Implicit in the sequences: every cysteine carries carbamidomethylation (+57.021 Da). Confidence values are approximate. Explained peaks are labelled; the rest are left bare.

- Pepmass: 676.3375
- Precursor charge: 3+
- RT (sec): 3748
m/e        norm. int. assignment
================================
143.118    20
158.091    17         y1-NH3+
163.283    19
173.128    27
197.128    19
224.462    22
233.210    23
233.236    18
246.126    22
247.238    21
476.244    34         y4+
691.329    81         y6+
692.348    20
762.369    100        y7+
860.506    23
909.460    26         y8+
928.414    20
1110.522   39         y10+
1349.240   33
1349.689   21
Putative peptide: SSLTAALCLSNFASQTAER
Chance of being right: 0.90
Alternative assignments: none found
Mods: only the fixed ones | Monoisotopic mass: 2025.9790 Da | Error: +5.8 ppm | Protein: Actin-related protein 2/3 complex subunit 4 (SMACR_06801, A0A8S8ZJX5) | Stretches of unproven order: S1-L9, S10-N11, S14-Q15, T16-R19

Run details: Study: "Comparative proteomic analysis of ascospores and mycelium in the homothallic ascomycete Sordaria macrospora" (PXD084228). The biological material was derived from Sordaria macrospora. Recorded for this sample: genotype: wild type; medium: SWG medium. The proteins underwent trypsin digestion. The mass spectrometer used was Q Exactive HF, with HCD as the fragmentation method.